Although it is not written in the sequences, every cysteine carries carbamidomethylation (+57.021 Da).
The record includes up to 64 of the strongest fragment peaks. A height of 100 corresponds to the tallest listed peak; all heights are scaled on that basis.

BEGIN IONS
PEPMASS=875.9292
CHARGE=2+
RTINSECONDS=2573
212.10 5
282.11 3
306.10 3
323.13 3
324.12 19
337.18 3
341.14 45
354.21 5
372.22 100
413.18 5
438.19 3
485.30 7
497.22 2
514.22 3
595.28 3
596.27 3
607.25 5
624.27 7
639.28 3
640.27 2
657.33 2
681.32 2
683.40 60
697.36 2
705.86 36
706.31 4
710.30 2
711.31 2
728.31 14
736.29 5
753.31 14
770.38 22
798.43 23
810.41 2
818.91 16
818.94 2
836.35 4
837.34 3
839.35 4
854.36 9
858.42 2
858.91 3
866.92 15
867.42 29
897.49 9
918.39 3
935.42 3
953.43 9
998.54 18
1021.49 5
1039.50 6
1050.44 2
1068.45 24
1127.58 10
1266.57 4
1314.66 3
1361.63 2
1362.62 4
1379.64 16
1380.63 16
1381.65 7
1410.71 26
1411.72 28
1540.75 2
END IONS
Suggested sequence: NPEPWETVDPTIPQK
ID confidence: near certain
Other candidates: n/a
Elemental formula: C79H119N19O26 | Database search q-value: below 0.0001 | Order taken from the database: P10-T11, P13-K15
Assignments: {"212.10": "b2", "323.13": "b3-H2O", "324.12": "b3-NH3", "341.14": "b3", "354.21": "y3-H2O", "372.22": "y3", "413.18": "int EPW", "438.19": "b4", "485.30": "y4", "514.22": "int PWET", "596.27": "a5", "607.25": "b5-NH3", "624.27": "b5", "657.33": "y11 2+", "683.40": "y6", "705.86": "y12 2+", "728.31": "int PWETVD", "736.29": "b6-NH3", "753.31": "b6", "770.38": "y13 2+", "798.43": "y7", "818.91": "y14 2+", "836.35": "b7-H2O", "837.34": "b7-NH3", "854.36": "b7", "866.92": "parent-H2O 2+", "867.42": "parent-NH3 2+", "897.49": "y8", "935.42": "b8-H2O", "953.43": "b8", "998.54": "y9", "1050.44": "b9-H2O", "1068.45": "b9", "1127.58": "y10", "1361.63": "b12-H2O", "1379.64": "b12", "1380.63": "b12 13C", "1410.71": "y12", "1411.72": "y12 13C"}

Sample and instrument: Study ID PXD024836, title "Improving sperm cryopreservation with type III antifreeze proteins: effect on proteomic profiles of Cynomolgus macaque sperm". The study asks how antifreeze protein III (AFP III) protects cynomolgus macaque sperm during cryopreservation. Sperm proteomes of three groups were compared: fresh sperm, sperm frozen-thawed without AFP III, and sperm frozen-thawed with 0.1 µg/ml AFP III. The sample: organism: Macaca fascicularis; material: sperm. The proteins underwent trypsin digestion. Which instrument? timsTOF Pro.